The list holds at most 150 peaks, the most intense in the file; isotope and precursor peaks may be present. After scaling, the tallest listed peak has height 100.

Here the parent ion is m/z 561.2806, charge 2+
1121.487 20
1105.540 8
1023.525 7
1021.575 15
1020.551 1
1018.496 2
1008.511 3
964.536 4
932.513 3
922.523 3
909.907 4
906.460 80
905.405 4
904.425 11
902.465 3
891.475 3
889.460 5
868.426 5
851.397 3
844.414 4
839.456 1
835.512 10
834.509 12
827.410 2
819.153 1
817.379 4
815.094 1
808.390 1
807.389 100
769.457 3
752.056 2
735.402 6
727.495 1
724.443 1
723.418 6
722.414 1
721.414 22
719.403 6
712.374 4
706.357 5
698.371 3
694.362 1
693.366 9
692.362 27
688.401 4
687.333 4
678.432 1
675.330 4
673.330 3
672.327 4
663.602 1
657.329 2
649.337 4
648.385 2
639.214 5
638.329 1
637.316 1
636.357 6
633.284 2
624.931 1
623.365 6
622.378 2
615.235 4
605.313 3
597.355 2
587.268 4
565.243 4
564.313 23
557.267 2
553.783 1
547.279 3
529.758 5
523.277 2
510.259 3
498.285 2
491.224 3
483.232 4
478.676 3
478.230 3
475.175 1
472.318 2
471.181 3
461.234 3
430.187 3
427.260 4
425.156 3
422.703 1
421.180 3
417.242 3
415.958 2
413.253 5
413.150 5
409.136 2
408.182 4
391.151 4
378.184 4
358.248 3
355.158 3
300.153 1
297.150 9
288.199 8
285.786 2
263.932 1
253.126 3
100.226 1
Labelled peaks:
ion	m/z
y2	288.199
y3	417.242
y4	564.313
y6	692.362
y7	807.389
y8	906.460
b4	430.187
y4-NH3	547.279
y6-NH3	675.330
b3-H2O	297.150
int AFEL	461.234
y6 isotope	693.366
y7 isotope	808.390
Best match: NTVDGAFELR, confident, 99%
Modified residues: none; Matched intensity: 44%; Cleavages seen: 6 of 9; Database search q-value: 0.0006; Organism: Periconia digitata; Precursor neutral mass: 1120.547 Da; Residues whose order the peaks leave open: N1-T2, G5-A6, L9-R10

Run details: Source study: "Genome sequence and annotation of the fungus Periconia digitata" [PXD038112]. The sample comes from Periconia digitata. The sample: strain: Y3 (CNCM I-4278); material: mycelium. Protease: trypsin. Instrument = timsTOF Pro.